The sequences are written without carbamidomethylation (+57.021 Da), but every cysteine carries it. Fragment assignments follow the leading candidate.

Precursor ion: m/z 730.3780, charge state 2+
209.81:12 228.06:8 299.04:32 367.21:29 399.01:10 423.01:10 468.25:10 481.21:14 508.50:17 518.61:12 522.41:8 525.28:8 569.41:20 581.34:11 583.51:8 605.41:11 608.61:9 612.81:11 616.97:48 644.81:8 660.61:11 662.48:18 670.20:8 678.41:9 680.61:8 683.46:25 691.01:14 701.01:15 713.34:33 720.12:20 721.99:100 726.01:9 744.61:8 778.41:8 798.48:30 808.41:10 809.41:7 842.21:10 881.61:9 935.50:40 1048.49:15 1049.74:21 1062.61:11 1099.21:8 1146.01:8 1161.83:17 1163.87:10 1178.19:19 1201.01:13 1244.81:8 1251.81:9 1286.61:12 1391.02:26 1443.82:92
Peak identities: 468.25 = y4+, 569.41 = y5+ +T, 683.46 = y6+ +N, 798.48 = y7+ +D, 935.50 = y8+ +H, 1048.49 = y9+ +L, 1161.83 = y10+ +L, 581.34 = y10++, 616.97 = y11++ +A, 228.06 = b2+ +NI, 662.48 = b6+, 508.50 = b5-NH3+, 1062.61 = b10-NH3+
Hits: {"NIALLHDNTSYAK": "99%"}
Modifications: none; Molecular formula: C64H102N18O21; Calculated monoisotopic mass: 1458.7467 Da; Error: -3.6 ppm; Explained intensity: 28%; Bonds covered: 8 of 12; Taxon: Desulfonema limicola; Measured neutral mass: 1458.741 Da; Order taken from the database: N1-I2, S10-K13

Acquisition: This one is from Desulfonema limicola str. Jadebusen. Proteogenomic study of substrate-dependent catabolic and regulatory networks in the sulfate-reducing family Desulfobacteraceae. This dataset covers shotgun proteomes (soluble fraction) of Desulfonema limicola grown anaerobically with different organic substrates, here butyrate and a fatty acid mix, in biological replicates. Recorded for this sample: strain: Jadebusen; material: cells; extract: whole-cell urea/thiourea lysate, tryptic in-solution digest (shotgun). Cleaved with trypsin. Acquisition was done on Bruker Daltonics amaZon series. Fragment m/z values are accurate only to about 0.5.